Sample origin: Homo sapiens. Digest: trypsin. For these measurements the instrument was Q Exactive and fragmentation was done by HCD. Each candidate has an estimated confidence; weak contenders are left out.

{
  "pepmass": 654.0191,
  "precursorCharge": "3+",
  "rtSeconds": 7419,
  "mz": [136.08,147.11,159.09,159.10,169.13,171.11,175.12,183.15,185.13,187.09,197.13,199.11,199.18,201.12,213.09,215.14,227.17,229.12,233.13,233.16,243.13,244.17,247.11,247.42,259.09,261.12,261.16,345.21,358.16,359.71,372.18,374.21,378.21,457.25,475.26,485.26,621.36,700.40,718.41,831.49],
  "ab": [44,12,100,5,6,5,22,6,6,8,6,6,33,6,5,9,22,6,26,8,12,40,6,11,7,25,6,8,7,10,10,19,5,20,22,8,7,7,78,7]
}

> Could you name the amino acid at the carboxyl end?
The residue is lysine (K).

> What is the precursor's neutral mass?
Take the m/z, subtract 1.00728, multiply what remains by 3, and you get 1959.035 Da.

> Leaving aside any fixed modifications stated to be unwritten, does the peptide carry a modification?
No modification to report.

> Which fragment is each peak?
147.11 is y(1); 244.17 is y(2); 345.21 is y(3); 621.36 is y(5); 718.41 is y(6); 359.71 is y(6) 2+; 831.49 is y(7); 227.17 is b(2); 485.26 is b(4); 700.40 is y(6)-H2O; 199.18 is a(2); 171.11 is int(TP-CO); 197.13 is int(LT-H2O); 199.11 is int(TP); 215.14 is int(LT); 233.13 is int(PY-CO); 243.13 is int(LE); 259.09 is int(EE); 261.12 is int(PY); 358.16 is int(LED); 372.18 is int(LEE); 374.21 is int(LPY); 475.26 is int(PYLT); 136.08 is imm Y; 159.09 is imm W

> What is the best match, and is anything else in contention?
#1 LLEELEDTWLPYLTPK 99%

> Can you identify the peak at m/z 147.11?
m/z 147.11 represents y(1), namely the last residue (K), charge 1+.